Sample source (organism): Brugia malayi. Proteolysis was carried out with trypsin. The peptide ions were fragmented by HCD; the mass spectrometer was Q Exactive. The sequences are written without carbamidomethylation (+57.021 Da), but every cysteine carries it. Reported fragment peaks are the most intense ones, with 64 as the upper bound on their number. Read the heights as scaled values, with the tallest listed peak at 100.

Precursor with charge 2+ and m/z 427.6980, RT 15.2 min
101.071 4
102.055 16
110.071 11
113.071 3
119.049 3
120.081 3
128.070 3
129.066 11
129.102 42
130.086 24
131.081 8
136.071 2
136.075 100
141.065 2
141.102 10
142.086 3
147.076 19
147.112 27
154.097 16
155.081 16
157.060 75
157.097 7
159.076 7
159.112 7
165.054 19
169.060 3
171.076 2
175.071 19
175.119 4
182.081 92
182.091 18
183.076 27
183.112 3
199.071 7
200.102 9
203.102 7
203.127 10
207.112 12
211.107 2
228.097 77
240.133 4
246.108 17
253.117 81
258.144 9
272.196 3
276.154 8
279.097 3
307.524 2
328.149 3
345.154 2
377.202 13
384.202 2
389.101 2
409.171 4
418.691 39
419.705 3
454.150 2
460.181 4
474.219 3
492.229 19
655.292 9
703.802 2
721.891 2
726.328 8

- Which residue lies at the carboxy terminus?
  It is lysine (K).

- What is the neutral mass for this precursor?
  The calculation (m/z − 1.00728) × 2 returns 853.381 Da.

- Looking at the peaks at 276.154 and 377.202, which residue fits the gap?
  They sit 101.048 apart, and that matches threonine (T) (residue mass 101.048).

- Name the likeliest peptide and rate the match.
  1) QAYDTEK: confident

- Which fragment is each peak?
  136.075 immonium Y, 129.102 y1-H2O, 418.691 precursor-H2O^2+, 147.112 y1, 183.076 b2-NH3, 130.086 y1-NH3, 492.229 y4, 182.091 b2-H2O, 102.055 immonium E, 377.202 y3, 258.144 y2-H2O, 200.102 b2, 655.292 y5, 276.154 y2, 726.328 y6, 101.071 a1, 460.181 b4-H2O, 328.149 y5^2+, 474.219 y4-H2O, 345.154 b3-H2O

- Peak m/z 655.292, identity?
  The signal at m/z 655.292 is annotated y5: the last 5 residues (YDTEK), charge 1+.